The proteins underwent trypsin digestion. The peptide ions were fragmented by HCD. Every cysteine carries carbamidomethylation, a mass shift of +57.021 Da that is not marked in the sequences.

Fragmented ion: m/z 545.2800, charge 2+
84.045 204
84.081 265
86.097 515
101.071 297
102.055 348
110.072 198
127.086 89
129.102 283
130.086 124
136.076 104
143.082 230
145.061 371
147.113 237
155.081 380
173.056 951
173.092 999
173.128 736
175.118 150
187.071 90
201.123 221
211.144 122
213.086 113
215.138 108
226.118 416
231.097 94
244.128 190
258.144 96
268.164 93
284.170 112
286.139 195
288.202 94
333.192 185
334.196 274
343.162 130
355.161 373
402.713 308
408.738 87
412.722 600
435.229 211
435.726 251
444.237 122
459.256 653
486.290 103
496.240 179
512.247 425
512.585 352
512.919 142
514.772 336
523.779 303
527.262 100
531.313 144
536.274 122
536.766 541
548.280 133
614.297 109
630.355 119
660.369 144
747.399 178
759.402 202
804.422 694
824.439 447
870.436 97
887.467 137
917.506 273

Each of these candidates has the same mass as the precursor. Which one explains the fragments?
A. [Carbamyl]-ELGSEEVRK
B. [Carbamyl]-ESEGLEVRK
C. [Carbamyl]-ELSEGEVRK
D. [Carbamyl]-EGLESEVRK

A; [Carbamyl]-ELGSEEVRK. b and y ions matched: 10 for A, 4 for B, 7 for C and 6 for D.

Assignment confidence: very strong, 98%
Labelled peaks:
147.113,y1
660.369,y5
747.399,y6
804.422,y7
402.713,y7^2
917.506,y8
459.256,y8^2
173.056,b1
286.139,b2
343.162,b3
129.102,y1-H2O
130.086,y1-NH3
145.061,a1
258.144,a2
536.274,parent-H2O^2
536.766,parent-NH3^2
84.045,E-H2O immonium
84.081,K-NH3 immonium
86.097,L/I immonium
102.055,E immonium